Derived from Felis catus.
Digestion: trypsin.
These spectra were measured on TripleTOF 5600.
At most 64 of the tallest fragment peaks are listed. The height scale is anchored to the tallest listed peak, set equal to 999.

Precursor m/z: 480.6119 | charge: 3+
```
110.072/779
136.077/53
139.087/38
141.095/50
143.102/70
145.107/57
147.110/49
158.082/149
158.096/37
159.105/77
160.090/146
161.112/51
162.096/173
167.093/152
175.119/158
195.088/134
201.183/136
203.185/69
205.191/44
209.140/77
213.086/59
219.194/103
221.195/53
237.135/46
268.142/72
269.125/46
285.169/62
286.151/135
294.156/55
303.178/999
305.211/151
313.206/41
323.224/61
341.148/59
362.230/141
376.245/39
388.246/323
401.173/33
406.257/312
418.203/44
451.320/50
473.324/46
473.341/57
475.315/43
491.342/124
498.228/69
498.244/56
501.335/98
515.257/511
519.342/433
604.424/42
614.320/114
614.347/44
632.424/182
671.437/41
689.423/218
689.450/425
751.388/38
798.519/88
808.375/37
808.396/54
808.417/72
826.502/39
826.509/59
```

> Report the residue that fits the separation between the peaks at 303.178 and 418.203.
The residue mass of aspartate (D) is 115.027, which matches the gap of 115.025.

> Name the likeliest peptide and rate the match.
{"[+304.2054]-TLIGHVPDQR": 0.99}

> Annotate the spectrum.
| m/z | ion |
|---|---|
| 175.119 | y1 |
| 303.178 | y2 |
| 418.203 | y3 |
| 515.257 | y4 |
| 614.320 | y5 |
| 751.388 | y6 |
| 808.396 | y7 |
| 406.257 | b1 |
| 519.342 | b2 |
| 632.424 | b3 |
| 689.450 | b4 |
| 826.509 | b5 |
| 286.151 | y2-NH3 |
| 401.173 | y3-NH3 |
| 498.228 | y4-NH3 |
| 501.335 | b2-H2O |
| 671.437 | b4-H2O |
| 491.342 | a2 |
| 604.424 | a3 |
| 167.093 | internal-GH-CO |
| 195.088 | internal-GH |
| 209.140 | internal-HV-CO |
| 213.086 | internal-PD |
| 237.135 | internal-HV |
| 294.156 | internal-GHV |
| 341.148 | internal-PDQ |
| 110.072 | H immonium |
| 305.211 | whole tag |

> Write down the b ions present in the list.
b1, b2, b3, b4 and b5.

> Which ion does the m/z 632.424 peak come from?
m/z 632.424 = b3; the first 3 residues (TLI), charge 1+.

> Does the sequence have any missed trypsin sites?
None were missed.